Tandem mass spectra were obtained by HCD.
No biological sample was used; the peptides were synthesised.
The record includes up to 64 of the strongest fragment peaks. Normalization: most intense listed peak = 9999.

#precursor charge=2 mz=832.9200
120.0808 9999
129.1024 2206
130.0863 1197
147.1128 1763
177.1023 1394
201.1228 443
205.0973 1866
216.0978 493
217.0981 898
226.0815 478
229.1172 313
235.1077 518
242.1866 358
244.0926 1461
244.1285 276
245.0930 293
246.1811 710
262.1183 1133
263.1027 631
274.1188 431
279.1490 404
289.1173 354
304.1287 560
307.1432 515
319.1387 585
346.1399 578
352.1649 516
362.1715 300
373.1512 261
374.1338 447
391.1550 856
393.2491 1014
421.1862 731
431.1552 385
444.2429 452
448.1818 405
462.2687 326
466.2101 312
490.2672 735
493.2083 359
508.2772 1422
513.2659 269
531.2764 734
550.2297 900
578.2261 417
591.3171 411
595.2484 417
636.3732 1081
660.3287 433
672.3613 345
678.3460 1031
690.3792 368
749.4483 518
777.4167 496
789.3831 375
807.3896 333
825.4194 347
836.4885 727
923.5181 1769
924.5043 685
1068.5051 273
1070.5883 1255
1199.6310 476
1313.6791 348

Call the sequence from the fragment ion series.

Precursor m/z 832.9200, charge 2+, neutral mass 1663.825 Da.

With water plus a proton (19.018) as the starting point, the y ladder from the C-terminus reads:
y1 147.1128: +128.0950 = K
y2 246.1811: +99.0683 = V
y3 393.2491: +147.0680 = F
y4 508.2772: +115.0281 = D
y5 636.3732: +128.0960 = K
y6 749.4483: +113.0751 = L/I
y7 836.4885: +87.0402 = S
y8 923.5181: +87.0296 = S
y9 1070.5883: +147.0702 = F
y10 1199.6310: +129.0427 = E
y11 1313.6791: +114.0481 = N
Beyond the last y ion, up to the whole peptide (MH+): 351.15 = residues left unassigned

From the N-terminus, the b series, with one proton (1.007) as its origin:
b2 205.0973: +204.0900 = a gap, perhaps F + G
b3 352.1649: +147.0676 = F
b4 466.2101: +114.0452 = N
b5 595.2484: +129.0383 = E

Reading, N- to C-terminus: (204.0900 Da)FNEFSSLKDFVK (unresolved stretches are given as masses). L = Leu or Ile.

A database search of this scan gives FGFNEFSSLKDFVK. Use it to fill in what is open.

- FG: calculated 204.090, observed 204.0900
The whole peptide comes to 1663.825 Da, against 1663.825 measured.

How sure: 0.99
What each peak is:
120.0808 imm F
129.1024 y(1)-18
205.0973 b(2)
923.5181 y(8)
147.1128 y(1)
244.0926 int(NE)
508.2772 y(4)
177.1023 a(2)
1070.5883 y(9)
130.0863 y(1)-17
262.1183 int(FN)
636.3732 y(5)
393.2491 y(3)
217.0981 int(FS-18)
490.2672 y(4)-18
836.4885 y(7)
246.1811 y(2)
263.1027 int(DF)
319.1387 int(GFN)
235.1077 int(FS)
749.4483 y(6)
352.1649 b(3)
216.0978 int(NE-28)
226.0815 int(NE-18)
1199.6310 y(10)
444.2429 int(SLKD)
201.1228 int(SL)
578.2261 b(5)-17
595.2484 b(5)
591.3171 y(10)-18^2+
448.1818 int(GFNE)
242.1866 int(LK)
1313.6791 y(11)
462.2687 y(8)^2+
466.2101 b(4)
362.1715 int(DFV)
245.0930 int(NE) isotope
244.1285 int(KD)